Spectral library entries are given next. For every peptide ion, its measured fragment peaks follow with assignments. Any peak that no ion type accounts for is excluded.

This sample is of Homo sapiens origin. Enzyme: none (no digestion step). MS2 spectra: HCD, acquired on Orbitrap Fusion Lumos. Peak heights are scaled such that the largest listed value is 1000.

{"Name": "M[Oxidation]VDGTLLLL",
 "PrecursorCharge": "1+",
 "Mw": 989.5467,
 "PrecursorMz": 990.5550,
 "Mz": [219.116, 227.176, 247.111, 256.093, 274.104, 355.161, 362.138, 387.188, 502.197, 520.209, 569.293, 605.296, 615.282, 633.290, 682.375, 718.382, 728.365, 746.372, 795.463],
 "intensity": [651, 251, 630, 235, 283, 293, 729, 401, 1000, 519, 524, 244, 793, 575, 722, 202, 478, 342, 214],
 "ion": ["a2", "y2-H2O", "b2", "int DGT-H2O", "int DGT", "b4-CH4SO", "b3", "int DGTL", "b5-H2O", "b5", "b6-CH4SO", "a6", "b6-H2O", "b6", "b7-CH4SO", "a7", "b7-H2O", "b7", "b8-CH4SO"]}
Assignment confidence: confident